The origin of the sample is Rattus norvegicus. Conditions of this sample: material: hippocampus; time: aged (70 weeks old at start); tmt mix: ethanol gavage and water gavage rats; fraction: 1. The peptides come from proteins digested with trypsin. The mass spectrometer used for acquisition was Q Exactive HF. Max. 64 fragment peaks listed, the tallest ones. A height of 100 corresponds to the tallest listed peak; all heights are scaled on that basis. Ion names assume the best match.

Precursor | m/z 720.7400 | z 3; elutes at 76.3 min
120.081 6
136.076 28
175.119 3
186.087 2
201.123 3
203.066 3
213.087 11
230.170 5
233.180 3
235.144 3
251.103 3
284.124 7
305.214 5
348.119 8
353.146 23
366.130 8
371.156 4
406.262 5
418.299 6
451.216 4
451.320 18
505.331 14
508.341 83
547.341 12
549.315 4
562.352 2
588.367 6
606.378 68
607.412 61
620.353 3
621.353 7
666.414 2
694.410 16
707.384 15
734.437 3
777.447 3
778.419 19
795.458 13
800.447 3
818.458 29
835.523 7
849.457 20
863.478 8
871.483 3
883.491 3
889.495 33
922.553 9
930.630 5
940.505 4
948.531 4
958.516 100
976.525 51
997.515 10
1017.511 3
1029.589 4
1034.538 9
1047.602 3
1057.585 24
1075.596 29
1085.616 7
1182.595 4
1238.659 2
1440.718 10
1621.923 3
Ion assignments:
  451.320 y1 +K(tmtpro)
  508.341 y2 +G
  607.412 y3 +V
  835.523 y5 +DI
  922.553 y6 +S
  1085.616 y7 +Y
  406.262 b1 +(tmtpro)-T
  505.331 b2 +V
  606.378 b3 +T
  818.458 b5 +PD
  889.495 b6 +A
  976.525 b7 +S
  1075.596 b8 +V
  1238.659 b9 +Y
  1440.718 b11 +SD
  588.367 b3-H2O
  800.447 b5-H2O
  871.483 b6-H2O
  958.516 b7-H2O
  1057.585 b8-H2O
  948.531 a7
  1047.602 a8
  201.123 int(VT)
  203.066 int(SD)
  213.087 int(PD)
  251.103 int(YS)
  284.124 int(PDA)
  348.119 int(YSD-H2O)
  366.130 int(YSD)
  371.156 int(PDAS)
  136.076 imm(Y)
  305.214 intact tag
Sequences that fit: {"(tmtpro)-TVTPDASVYSDIVGK(tmtpro)": "99%"}
Chemical formula: C84[13C]14H160N18[15N]4O31 | Backbone bonds with an ion: 13 of 14 | Protein match: TBC1 domain family member 24 (Tbc1d24, A0A0G2K5B0) | Protein positions: 66-80 | Taxon: Rattus norvegicus | Neutral mass: 2159.198 Da | Order not fixed by the main ion series: P4-D5
Probably co-isolated: (tmtpro)-IEFTSDQGQAASAFNIR, charge 3, m/z 720.37; its peaks: y1 175.119, b2 547.341, y4 549.315, y5 620.353, b3 694.410, y6 707.384, y7 778.419, b4 795.458, y8 849.457, b6 997.515, y10 1034.538, b8 1182.595